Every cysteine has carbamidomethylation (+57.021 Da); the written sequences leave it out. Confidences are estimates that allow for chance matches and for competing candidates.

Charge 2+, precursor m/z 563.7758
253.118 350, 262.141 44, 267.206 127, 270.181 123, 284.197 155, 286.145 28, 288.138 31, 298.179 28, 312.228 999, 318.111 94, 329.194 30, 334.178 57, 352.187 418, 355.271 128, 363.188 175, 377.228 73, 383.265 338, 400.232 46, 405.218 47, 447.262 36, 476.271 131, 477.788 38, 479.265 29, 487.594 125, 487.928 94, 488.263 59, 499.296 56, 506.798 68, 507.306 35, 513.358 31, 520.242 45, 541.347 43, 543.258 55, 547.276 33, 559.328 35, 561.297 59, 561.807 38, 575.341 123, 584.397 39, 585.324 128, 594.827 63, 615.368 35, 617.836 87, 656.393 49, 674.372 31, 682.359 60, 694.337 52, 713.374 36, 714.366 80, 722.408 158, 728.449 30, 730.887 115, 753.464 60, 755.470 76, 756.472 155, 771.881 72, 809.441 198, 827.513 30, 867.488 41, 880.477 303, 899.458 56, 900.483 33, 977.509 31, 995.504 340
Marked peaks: 262.14 (y2), 318.11 (b3), 334.18 (int. SFV), 363.19 (y3), 447.26 (int. SFVI), 476.27 (y4), 575.34 (y5), 722.41 (y6), 809.44 (y7), 880.48 (y8), 995.50 (y9)
Peptide candidates: {"MDASFVITDK": 0.99}
Calculated monoisotopic mass: 1125.5376 Da
Intensity explained: 24%
Bond coverage: 8 of 9
Species: Myxococcus xanthus
Measured neutral mass: 1125.537 Da
Termini: one end was not made by the enzyme
Order taken from the database: D9-K10

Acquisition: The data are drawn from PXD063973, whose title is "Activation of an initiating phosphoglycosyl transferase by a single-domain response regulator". Origin (species): Myxococcus xanthus DK 1622. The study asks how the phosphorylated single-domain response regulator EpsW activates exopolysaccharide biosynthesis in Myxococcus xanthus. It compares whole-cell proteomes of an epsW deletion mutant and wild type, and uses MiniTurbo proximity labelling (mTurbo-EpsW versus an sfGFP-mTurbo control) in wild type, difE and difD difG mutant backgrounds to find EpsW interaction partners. Sample conditions: strain: DK1622 background; material: cells. Enzyme: trypsin. Note that the data were acquired on Orbitrap Exploris 480 with HCD fragmentation.